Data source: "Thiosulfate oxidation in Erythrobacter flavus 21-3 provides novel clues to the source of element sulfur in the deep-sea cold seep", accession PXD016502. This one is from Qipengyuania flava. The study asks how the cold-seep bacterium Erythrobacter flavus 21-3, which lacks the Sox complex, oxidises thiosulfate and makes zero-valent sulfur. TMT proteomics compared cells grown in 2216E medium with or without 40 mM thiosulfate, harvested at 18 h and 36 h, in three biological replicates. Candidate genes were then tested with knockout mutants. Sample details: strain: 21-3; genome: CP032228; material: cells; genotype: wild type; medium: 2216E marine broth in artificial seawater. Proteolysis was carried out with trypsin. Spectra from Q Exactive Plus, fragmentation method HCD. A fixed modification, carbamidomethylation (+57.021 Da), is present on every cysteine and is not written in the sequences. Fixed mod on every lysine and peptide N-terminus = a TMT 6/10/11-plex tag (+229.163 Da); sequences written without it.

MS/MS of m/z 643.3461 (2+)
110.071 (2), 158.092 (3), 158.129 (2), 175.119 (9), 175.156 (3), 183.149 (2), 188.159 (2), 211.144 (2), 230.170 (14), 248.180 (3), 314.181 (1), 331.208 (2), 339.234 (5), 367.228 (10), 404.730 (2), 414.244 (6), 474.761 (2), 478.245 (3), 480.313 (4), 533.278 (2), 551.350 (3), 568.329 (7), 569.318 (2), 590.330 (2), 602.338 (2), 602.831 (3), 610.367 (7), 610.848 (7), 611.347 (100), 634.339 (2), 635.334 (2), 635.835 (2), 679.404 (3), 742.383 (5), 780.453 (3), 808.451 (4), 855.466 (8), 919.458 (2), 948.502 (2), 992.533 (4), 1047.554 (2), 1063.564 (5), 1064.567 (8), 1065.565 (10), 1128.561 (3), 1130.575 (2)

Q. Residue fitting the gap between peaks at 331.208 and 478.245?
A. The two peaks differ by 147.037; this matches methionine (M) with oxidation, residue mass 147.035.

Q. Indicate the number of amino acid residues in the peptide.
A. 9 amino acid residues.

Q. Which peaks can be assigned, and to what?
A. {"y1": 175.119, "y3": 331.208, "y4": 478.245, "y8": 919.458, "b1": 367.228, "b2": 480.313, "b3": 551.350, "b4": 679.404, "b5": 808.451, "b5 2+": 404.730, "y1-NH3": 158.092, "y3-NH3": 314.181, "y4-CH4SO": 414.244, "y7-CH4SO": 742.383, "y8-CH4SO": 855.466, "a1": 339.234, "a5": 780.453, "prec-CH4SO 2+": 611.347, "prec-H2O 2+": 634.339, "Imm-H": 110.071, "cleaved tag": 230.170}

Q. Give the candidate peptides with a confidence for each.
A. HLAQEM[+15.9949]GVR
ID confidence: 0.99
Other candidates: none

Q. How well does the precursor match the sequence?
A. Expected m/z 643.3478; deviation -2.7 ppm.

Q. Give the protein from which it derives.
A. Tyrosine--tRNA ligase (tyrS, A0A3T1CIP8), residues 186 to 194.

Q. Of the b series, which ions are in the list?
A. b1, b2, b3, b4 and b5.

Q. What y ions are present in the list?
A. y1, y3, y4 and y8.